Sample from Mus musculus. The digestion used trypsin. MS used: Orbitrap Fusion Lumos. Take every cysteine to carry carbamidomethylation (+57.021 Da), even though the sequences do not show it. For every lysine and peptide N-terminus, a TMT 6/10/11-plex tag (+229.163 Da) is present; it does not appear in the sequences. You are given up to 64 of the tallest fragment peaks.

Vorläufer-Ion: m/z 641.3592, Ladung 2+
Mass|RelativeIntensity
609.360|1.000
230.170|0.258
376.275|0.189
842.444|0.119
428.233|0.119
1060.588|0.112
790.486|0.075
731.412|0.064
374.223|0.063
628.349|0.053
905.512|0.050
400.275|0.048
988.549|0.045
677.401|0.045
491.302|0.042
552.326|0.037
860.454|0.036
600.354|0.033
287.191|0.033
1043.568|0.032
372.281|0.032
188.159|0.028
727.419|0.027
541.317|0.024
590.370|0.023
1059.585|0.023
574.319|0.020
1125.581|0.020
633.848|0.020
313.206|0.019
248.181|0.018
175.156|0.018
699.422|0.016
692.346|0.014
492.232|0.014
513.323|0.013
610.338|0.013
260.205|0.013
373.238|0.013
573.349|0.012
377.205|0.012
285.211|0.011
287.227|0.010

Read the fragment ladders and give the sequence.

The precursor ion (m/z 641.3592, charge 2+) has a neutral mass of 1280.704 Da.

Reading the y ions from the C-terminus, with water plus a proton (19.018) as the start:
y1 376.275: +357.257 = K(+229.16)
y2 491.302: +115.027 = D
y3 590.370: +99.068 = V
y4 677.401: +87.031 = S
y5 790.486: +113.085 = L/I
y6 905.512: +115.026 = D
End of the y ladder to MH+: 376.20 = M(+15.99) with the terminal +229.16

Start at 1.007 (a proton) and follow the b series from the N-terminus:
b1 377.205: +376.198 = M(+15.99) with the terminal +229.16
b2 492.232: +115.027 = D
b4 692.346: +200.114 = possibly L/I + S, or T + V
Subtract the last b ion from the whole peptide (MH+, less water): 571.35 = a gap, left open

With a calculated mass of 1280.705 Da, M(ox)DLSVDK is the matched peptide. Telling L from I takes more than these masses.

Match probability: 99%
Marked peaks:
230.170: whole tag
376.275: y1
377.205: b1
428.233: b2-CH4SO
491.302: y2
492.232: b2
541.317: b3-CH4SO
573.349: y3-NH3
590.370: y3
609.360: precursor-CH4SO 2+
628.349: b4-CH4SO
677.401: y4
692.346: b4
727.419: b5-CH4SO
790.486: y5
842.444: b6-CH4SO
905.512: y6